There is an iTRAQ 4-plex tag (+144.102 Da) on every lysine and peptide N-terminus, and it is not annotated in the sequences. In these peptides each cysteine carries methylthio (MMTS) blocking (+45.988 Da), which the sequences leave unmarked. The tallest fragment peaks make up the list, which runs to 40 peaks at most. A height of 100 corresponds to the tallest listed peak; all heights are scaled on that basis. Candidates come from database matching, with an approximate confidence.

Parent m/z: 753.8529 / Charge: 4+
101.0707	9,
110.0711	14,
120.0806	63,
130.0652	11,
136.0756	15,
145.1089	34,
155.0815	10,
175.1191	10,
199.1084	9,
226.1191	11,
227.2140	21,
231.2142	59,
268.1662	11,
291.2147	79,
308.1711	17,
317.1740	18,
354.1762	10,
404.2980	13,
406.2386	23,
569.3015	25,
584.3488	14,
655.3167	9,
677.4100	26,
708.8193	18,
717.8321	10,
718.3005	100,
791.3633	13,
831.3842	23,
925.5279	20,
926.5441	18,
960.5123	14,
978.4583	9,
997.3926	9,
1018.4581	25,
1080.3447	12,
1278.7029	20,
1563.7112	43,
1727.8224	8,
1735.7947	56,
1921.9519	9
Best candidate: YPSYPQSHGWSFPGIGEFICYDK 99%
PTMs: only the fixed ones; Theoretical neutral mass: 3011.3866 Da; Precursor mass error: -1.4 ppm; Bonds covered: 11 of 22
Peak labels: [(101.0707, "imm. Q"), (110.0711, "imm. H"), (120.0806, "imm. F"), (136.0756, "imm. Y"), (145.1089, "tag ion"), (155.0815, "int PG"), (226.1191, "int PQ"), (268.1662, "int PGI"), (291.2147, "y1"), (308.1711, "b1"), (406.2386, "y2"), (569.3015, "y3"), (655.3167, "b4"), (708.8193, "b11-H2O++"), (717.8321, "b11++"), (718.3005, "y4"), (791.3633, "b12++"), (831.3842, "y5"), (978.4583, "y6"), (1563.7112, "b12-H2O"), (1735.7947, "b14")]

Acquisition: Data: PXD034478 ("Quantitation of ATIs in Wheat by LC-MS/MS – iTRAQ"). Species in the dataset: Triticum aestivum and Triticum turgidum subsp. durum. Sample conditions: material: wholemeal flour (grain); extract: total extractable protein (50% 1-propanol, Tris-HCl, DTT), tryptic peptides; itraq mix: control cultivar (114, 116) and ATI-silenced line (115, 117). Protease for the digest: trypsin. Measurements were performed with Q Exactive HF as the instrument.